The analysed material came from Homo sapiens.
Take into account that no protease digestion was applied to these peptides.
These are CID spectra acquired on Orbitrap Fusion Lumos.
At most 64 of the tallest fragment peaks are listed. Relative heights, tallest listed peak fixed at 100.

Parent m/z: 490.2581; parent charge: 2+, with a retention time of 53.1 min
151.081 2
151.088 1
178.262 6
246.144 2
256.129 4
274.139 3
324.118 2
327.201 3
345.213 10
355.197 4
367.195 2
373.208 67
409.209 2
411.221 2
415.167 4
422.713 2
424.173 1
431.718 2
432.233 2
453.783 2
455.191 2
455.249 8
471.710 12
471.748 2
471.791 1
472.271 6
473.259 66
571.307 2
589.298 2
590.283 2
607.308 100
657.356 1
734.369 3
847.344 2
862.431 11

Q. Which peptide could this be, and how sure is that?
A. TTAVPTYQV
Confidence: 0.99

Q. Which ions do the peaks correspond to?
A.
246.144	y2
256.129	b3-H2O
274.139	b3
345.213	a4
355.197	b4-H2O
373.208	b4
409.209	y3
571.307	b6
589.298	y5-H2O
590.283	y5-NH3
607.308	y5
734.369	b7
862.431	b8